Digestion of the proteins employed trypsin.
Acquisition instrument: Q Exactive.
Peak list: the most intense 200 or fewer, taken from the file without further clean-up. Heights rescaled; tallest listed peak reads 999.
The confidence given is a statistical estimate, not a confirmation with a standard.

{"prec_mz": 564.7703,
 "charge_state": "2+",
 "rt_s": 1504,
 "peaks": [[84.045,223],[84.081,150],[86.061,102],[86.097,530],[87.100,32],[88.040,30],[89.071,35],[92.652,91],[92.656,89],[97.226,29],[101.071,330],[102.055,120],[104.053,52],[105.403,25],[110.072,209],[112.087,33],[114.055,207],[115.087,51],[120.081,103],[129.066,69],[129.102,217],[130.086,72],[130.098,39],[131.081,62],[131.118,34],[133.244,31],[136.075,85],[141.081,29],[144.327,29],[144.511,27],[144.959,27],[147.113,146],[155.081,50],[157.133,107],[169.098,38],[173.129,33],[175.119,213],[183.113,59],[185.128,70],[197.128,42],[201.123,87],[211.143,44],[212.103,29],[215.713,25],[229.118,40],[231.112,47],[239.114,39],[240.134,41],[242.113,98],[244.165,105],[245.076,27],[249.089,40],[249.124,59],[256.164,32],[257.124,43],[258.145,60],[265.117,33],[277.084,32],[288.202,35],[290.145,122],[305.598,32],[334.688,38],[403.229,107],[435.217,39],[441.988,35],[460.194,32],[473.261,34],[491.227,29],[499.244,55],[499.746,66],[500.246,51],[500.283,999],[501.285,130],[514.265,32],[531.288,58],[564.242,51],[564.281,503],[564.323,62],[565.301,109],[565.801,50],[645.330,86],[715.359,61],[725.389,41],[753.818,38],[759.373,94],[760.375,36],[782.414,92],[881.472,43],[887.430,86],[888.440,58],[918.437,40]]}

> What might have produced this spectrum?
#1 (ac)-AQQNNQLDR, probability 90%

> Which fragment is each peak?
y1 at 175.119, y2 at 290.145, y3 at 403.229, y4 at 531.288, y5 at 645.330, y6 at 759.373, y7 at 887.430, b1 at 114.055, b2 at 242.113, y4-NH3 at 514.265, y7-H2O++ at 435.217, y8-H2O++ at 499.244, a1 at 86.061, imm(Q-NH3) at 84.045, imm(L/I) at 86.097, imm(D) at 88.040, imm(Q) at 101.071, imm(R-NH3) at 112.087, imm(L/I) isotope at 87.100, y8-H2O++ isotope at 499.746, y8-H2O++ 2nd isotope at 500.246, y6 isotope at 760.375, y7 isotope at 888.440

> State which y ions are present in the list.
y1, y2, y3, y4, y5, y6 and y7.

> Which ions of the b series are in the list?
b1 and b2.